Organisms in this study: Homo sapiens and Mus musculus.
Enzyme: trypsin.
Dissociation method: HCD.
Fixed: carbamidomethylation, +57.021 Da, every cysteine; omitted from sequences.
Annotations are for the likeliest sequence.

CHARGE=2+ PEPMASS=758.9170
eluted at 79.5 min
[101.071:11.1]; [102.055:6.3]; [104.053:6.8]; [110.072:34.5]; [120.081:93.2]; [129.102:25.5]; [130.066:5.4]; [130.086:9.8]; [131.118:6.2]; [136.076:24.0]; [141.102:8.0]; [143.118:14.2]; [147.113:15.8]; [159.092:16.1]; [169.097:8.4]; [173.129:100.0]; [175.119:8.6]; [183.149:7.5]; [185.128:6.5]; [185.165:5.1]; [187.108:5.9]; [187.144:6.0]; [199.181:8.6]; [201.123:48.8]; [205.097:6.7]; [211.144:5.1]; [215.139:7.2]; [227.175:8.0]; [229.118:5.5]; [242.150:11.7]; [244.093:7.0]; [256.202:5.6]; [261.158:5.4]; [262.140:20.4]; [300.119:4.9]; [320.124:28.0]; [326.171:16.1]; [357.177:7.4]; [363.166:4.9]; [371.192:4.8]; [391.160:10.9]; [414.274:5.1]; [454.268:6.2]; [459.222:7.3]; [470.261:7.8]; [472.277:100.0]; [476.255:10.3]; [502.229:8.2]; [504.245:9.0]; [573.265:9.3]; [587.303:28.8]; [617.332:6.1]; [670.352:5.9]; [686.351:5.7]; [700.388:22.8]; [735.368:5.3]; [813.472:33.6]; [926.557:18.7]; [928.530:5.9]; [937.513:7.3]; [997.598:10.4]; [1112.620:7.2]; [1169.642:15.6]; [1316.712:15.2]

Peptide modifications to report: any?
Nope.

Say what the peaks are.
147.113 y1 +K, 262.140 y2 +D, 472.277 y4 +PL, 587.303 y5 +D, 700.388 y6 +I, 813.472 y7 +L, 926.557 y8 +L, 997.598 y9 +A, 1112.620 y10 +D, 1169.642 y11 +G, 1316.712 y12 +F, 201.123 b2 +SI, 129.102 y1-H2O, 130.086 y1-NH3, 454.268 y4-H2O, 502.229 b5-H2O, 573.265 b6-H2O, 686.351 b7-H2O, 173.129 a2, 183.149 int(PL-CO), 185.128 int(AL), 199.181 int(LL-CO), 205.097 int(FG), 211.144 int(PL), 227.175 int(LL), 229.118 int(ID), 244.093 int(GDA), 261.158 int(IF), 320.124 int(FGD), 326.171 int(IDP), 357.177 int(GDAL), 391.160 int(FGDA), 120.081 F immonium

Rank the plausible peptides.
SIFGDALLIDPLDK (confidence 99%)

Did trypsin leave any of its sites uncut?
Missed cleavages: none.

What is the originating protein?
1-phosphatidylinositol 4,5-bisphosphate phosphodiesterase beta-3 (Plcb3, P51432, Mus musculus), residues 431 to 444.

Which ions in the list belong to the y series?
y1, y2, y4, y5, y6, y7, y8, y9, y10, y11 and y12.